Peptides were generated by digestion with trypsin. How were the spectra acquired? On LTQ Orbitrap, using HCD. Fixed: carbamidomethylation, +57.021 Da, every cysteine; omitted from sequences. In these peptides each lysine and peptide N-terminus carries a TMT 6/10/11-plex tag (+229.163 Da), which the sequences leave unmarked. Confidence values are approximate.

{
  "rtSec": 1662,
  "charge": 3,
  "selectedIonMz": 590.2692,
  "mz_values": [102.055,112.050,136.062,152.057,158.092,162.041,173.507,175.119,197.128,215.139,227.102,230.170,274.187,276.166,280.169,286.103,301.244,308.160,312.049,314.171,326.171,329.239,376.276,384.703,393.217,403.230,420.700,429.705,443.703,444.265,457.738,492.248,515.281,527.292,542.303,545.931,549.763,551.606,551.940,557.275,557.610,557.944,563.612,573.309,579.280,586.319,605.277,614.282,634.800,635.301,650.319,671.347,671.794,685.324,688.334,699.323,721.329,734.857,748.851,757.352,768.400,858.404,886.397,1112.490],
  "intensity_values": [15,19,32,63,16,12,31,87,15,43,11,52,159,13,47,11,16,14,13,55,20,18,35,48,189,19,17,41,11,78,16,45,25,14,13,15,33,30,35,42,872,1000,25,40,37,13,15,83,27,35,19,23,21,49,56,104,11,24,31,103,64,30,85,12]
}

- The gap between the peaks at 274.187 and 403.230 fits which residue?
  Gap of 129.043 observed, consistent with residue mass 129.043 for glutamate (E).

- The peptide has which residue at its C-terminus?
  Residue: arginine (R).

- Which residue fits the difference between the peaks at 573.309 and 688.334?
  Between the peaks lies a gap of 115.025, matching aspartate (D), for which the residue mass is 115.027.

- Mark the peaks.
  m/z 175.12: y1
m/z 274.19: y2
m/z 403.23: y3
m/z 280.17: y4++
m/z 393.22: y6++
m/z 457.74: y7++
m/z 329.24: b1
m/z 444.27: b2
m/z 573.31: b3
m/z 688.33: b4
m/z 158.09: y1-NH3
m/z 542.30: y4-NH3
m/z 671.35: y5-NH3
m/z 768.40: y6-NH3
m/z 384.70: y6-NH3++
m/z 492.25: y8-H3PO4++
m/z 549.76: y9-H3PO4++
m/z 614.28: y10-H3PO4++
m/z 671.79: y11-H3PO4++
m/z 757.35: b5-H3PO4
m/z 886.40: b6-H3PO4
m/z 1112.49: b8-H3PO4
m/z 634.80: b9-H3PO4++
m/z 699.32: b10-H3PO4++
m/z 748.85: b11-H3PO4++
m/z 301.24: a1
m/z 557.61: p-H3PO4+++
m/z 227.10: int(EP)
m/z 102.06: Imm-E
m/z 230.17: whole tag
m/z 557.94: p-H3PO4+++ M+1
m/z 635.30: b9-H3PO4++ M+1

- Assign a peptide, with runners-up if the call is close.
    VDEDS(ph)EPEREVR (near certain)

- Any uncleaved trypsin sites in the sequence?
  1, namely after R9.

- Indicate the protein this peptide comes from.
  Ubiquitin carboxyl-terminal hydrolase 39 (USP39, Q53GS9), residues 78 to 89.